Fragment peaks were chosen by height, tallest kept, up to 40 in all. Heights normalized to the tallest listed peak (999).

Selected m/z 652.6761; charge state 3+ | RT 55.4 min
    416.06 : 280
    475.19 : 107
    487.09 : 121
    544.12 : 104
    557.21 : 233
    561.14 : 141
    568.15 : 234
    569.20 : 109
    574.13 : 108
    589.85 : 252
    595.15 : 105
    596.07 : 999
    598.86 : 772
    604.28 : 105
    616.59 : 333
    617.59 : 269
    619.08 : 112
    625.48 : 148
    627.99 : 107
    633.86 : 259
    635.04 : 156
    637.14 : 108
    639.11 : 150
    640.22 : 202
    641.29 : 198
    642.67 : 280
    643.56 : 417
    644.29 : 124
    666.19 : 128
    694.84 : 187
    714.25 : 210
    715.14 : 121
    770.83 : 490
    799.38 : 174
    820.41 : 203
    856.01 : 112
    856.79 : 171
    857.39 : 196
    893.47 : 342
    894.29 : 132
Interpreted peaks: y4 416.06; y7 +GQL 714.25; b5 487.09; b15^2+ 770.83; y6-NH3 640.22; y15^2+ or b16^2+ 799.38; y7 isotope 715.14
Peptide candidates:
1. VTGTQEAQEGLQGQLGALR (confidence 0.90)
Chemical formula: C81H138N26O30
Calculated monoisotopic mass: 1955.0072 Da
Mass error: -0.4 ppm
Cleavages seen: 3 of 18
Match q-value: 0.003
Order not shown by the fragments: V1-Q5, E6-Q12, G13-L15, G16-R19

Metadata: For digestion, trypsin was used. Spectra were acquired by CID fragmentation. Low-resolution MS/MS; allow 0.5 m/z on fragment masses.